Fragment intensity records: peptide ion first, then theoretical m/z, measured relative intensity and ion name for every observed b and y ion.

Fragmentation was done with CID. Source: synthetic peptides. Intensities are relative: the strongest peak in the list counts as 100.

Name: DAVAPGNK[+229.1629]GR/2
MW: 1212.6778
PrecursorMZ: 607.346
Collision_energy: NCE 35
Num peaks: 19
175.119 2 y1
187.071 3 b2
286.140 6 b3
357.177 2 b4
380.735 1 y5(2+)
429.261 21 y6(2+)
464.780 17 y7(2+)
491.780 3 b8(2+)
511.251 3 b6
514.314 19 y8(2+)
520.290 2 b9(2+)
549.833 100 y9(2+)
589.398 41 y3
625.294 2 b7
703.441 1 y4
760.463 3 y5
857.515 24 y6
928.553 9 y7
1039.573 5 b9

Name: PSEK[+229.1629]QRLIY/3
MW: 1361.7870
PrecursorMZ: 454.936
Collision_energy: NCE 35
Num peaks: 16
182.081 18 y1
185.092 4 b2
295.165 6 y2
314.135 2 b3
336.200 8 b4(2+)
346.708 2 y5(2+)
400.229 15 b5(2+)
408.249 3 y3
478.280 17 b6(2+)
525.337 17 y6(2+)
534.822 45 b7(2+)
564.350 4 y4
589.858 51 y7(2+)
591.364 100 b8(2+)
633.374 90 y8(2+)
692.409 6 y5

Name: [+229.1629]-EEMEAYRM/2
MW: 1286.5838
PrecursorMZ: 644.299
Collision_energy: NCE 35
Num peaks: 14
306.159 2 y2
359.213 15 b1
400.675 2 y6(2+)
469.223 4 y3
488.255 28 b2
540.260 61 y4
569.774 100 b7(2+)
619.296 16 b3
669.302 8 y5
748.339 77 b4
800.343 31 y6
819.376 56 b5
929.386 17 y7
982.439 26 b6

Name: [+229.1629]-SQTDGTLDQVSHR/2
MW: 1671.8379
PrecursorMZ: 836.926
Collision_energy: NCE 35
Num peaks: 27
312.178 1 y2
317.202 3 b1
399.210 4 y3
445.261 4 b2
498.278 4 y4
506.762 2 y9(2+)
546.308 4 b3
564.276 3 y10(2+)
626.337 68 y5
661.335 100 b4
678.829 1 y12(2+)
718.357 12 b5
741.364 9 y6
749.870 6 b12(2+)
819.405 61 b6
854.448 1 y7
932.489 3 b7
955.496 2 y8
1012.517 83 y9
1047.516 67 b8
1127.544 6 y10
1175.574 4 b9
1228.592 6 y11
1274.643 7 b10
1356.650 4 y12
1361.675 7 b11
1498.734 13 b12

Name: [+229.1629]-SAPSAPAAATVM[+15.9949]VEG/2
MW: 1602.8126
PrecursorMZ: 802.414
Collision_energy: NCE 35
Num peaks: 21
304.150 2 y3
317.202 5 b1
388.239 15 b2
451.186 19 y4
550.254 4 y5
572.324 15 b4
643.361 55 b5
651.302 100 y6
722.339 14 y7
740.414 8 b6
793.376 15 y8
811.451 7 b7
882.488 23 b8
953.525 41 b9
961.466 36 y10
1032.503 4 y11
1054.573 12 b10
1153.641 48 b11
1216.588 17 y13
1287.625 2 y14
1300.677 7 b12

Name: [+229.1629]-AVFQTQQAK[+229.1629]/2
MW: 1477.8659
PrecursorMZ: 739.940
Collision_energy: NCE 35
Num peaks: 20
301.207 54 b1
376.276 63 y1
400.276 75 b2
402.742 3 y5(2+)
447.313 48 y2
466.772 1 y6(2+)
540.306 2 y7(2+)
547.344 51 b3
575.371 43 y3
589.840 2 y8(2+)
675.403 86 b4
703.430 39 y4
776.450 26 b5
804.478 77 y5
904.509 30 b6
932.536 49 y6
1032.568 43 b7
1079.605 100 y7
1103.605 40 b8
1178.673 46 y8

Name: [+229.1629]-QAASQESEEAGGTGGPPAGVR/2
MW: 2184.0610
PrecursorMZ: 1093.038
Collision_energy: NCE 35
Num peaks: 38
331.209 3 y3
358.229 34 b1
402.246 2 y4
429.266 30 b2
499.299 9 y5
500.303 34 b3
587.335 24 b4
596.352 31 y6
653.373 19 y7
710.394 32 y8
715.394 35 b5
799.874 1 y17(2+)
811.442 15 y9
843.390 4 y18(2+)
844.436 63 b6
868.464 27 y10
914.427 2 y20(2+)
925.485 56 y11
931.468 20 b7
996.522 89 y12
1060.511 50 b8
1125.565 51 y13
1189.553 74 b9
1254.607 28 y14
1260.591 44 b10
1317.612 24 b11
1341.639 100 y15
1374.633 20 b12
1470.682 41 y16
1475.681 23 b13
1532.703 18 b14
1589.724 41 b15
1598.740 13 y17
1685.773 55 y18
1686.777 23 b16
1756.810 39 y19
1827.847 47 y20
1854.867 6 b18